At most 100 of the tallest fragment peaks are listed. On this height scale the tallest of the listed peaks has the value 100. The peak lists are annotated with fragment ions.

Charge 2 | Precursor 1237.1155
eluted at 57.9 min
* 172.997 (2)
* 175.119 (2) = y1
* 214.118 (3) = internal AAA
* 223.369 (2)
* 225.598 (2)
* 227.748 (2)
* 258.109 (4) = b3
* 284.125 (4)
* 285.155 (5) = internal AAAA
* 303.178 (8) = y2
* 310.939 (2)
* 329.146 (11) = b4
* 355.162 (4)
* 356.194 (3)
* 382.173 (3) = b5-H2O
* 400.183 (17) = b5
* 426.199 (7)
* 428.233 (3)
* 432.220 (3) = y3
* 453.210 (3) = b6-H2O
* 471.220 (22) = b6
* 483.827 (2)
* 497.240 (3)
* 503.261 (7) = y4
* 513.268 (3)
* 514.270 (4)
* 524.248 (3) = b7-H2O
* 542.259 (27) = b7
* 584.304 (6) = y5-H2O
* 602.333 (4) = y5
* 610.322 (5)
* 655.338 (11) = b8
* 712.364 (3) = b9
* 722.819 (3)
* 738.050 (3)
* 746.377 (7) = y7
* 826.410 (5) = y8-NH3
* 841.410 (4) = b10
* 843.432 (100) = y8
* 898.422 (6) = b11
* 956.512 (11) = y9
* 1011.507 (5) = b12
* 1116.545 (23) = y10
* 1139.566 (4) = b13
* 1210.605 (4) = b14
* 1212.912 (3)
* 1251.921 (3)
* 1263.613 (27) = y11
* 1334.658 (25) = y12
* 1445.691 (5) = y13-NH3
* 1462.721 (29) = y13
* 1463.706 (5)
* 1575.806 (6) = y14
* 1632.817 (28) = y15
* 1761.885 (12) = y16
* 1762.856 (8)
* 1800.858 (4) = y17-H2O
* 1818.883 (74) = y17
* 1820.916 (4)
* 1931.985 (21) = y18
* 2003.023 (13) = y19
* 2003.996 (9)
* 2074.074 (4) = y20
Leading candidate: AADAAAAIGEGLQAFC[+57.0215]IPGSVAEQR, probability 0.99
Mods: carbamidomethylation on C16
Monoisotopic mass: 2472.2067 Da
Error: +3.9 ppm
Share of listed intensity explained: 87%
Bonds covered: 21 of 24
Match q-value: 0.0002
Neutral mass: 2472.216 Da
Order not shown by the fragments: A1-D3, G19-S20

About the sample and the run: Species in the dataset: Anaerostipes caccae and Pseudoramibacter alactolyticus. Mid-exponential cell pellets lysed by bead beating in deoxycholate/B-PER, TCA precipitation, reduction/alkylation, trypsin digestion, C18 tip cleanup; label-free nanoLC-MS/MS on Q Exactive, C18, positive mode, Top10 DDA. Recorded for this sample: material: cells; time: mid-exponential phase. The proteins had been digested by trypsin. Spectra were recorded on Q Exactive using HCD fragmentation.